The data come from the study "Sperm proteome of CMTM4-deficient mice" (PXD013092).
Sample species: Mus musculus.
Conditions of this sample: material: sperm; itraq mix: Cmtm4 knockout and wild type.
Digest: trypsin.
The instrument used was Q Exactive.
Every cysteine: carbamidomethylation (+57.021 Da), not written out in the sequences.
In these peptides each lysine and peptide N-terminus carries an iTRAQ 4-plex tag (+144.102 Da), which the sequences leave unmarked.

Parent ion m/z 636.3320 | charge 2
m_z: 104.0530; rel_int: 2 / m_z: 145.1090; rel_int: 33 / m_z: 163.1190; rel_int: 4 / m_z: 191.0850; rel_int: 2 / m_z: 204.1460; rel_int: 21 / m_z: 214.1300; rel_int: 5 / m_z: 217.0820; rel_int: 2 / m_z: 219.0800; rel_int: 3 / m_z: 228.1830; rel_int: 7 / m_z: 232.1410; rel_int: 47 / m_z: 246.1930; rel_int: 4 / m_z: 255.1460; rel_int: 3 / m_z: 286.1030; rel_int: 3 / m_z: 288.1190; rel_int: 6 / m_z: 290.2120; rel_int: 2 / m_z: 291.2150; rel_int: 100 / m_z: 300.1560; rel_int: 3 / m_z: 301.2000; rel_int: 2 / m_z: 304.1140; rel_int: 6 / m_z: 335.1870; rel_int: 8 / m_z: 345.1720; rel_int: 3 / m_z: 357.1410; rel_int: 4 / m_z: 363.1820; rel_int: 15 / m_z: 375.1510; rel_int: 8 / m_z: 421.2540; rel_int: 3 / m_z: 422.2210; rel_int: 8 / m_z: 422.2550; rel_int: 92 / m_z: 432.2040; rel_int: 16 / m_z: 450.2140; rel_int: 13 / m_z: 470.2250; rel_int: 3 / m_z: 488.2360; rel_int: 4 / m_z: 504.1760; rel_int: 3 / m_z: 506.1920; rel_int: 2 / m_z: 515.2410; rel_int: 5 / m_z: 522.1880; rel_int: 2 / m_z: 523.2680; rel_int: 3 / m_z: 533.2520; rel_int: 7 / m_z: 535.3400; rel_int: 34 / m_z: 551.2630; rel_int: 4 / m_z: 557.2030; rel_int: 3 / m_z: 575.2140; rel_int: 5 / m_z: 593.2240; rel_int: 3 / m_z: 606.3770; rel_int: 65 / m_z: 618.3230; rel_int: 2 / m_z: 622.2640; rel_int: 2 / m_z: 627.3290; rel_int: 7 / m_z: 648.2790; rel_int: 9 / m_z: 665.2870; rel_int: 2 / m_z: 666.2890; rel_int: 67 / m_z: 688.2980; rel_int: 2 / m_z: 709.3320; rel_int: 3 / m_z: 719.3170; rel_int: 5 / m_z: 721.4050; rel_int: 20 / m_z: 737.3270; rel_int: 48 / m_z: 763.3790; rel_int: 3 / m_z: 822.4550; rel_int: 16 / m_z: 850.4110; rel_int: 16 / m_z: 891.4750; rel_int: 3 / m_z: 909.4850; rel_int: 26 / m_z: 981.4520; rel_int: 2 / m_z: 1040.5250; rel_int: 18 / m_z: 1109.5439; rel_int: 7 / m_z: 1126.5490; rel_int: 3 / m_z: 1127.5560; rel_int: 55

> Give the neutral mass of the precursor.
M = (m/z − 1.00728) × 2 = 1270.649 Da.

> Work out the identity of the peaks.
104.05 = imm. M, 145.11 = whole tag, 191.09 = internal MS-CO, 204.15 = a1, 217.08 = internal TD, 219.08 = internal MS, 232.14 = b1, 286.10 = internal STD-H2O, 288.12 = internal TDA, 291.22 = y1, 300.16 = internal DAL, 304.11 = internal STD, 335.19 = a2, 345.17 = b2-H2O, 363.18 = b2, 375.15 = internal STDA, 422.22 = a3, 422.26 = y2, 432.20 = b3-H2O, 450.21 = b3, 523.27 = a4, 533.25 = b4-H2O, 535.34 = y3, 551.26 = b4, 606.38 = y4, 627.33 = parent-H2O++, 648.28 = b5-H2O, 666.29 = b5, 709.33 = a6, 719.32 = b6-H2O, 721.41 = y5, 737.33 = b6, 822.46 = y6, 850.41 = b7, 891.48 = y7-H2O, 909.49 = y7, 981.45 = b8, 1040.53 = y8

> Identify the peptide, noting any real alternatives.
SMSTDALMK (almost certain, 99%)

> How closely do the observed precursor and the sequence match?
Using the theoretical m/z of 636.3325, one obtains an error of -0.8 ppm.

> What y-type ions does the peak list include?
y1, y2, y3, y4, y5, y6, y7 and y8.

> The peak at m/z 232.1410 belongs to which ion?
m/z: 232.1410 | Ion: b1 | Description: the first residue (S), charge 1+

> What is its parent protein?
Citrate synthase (Csl, Q80X68), residues 451 to 459.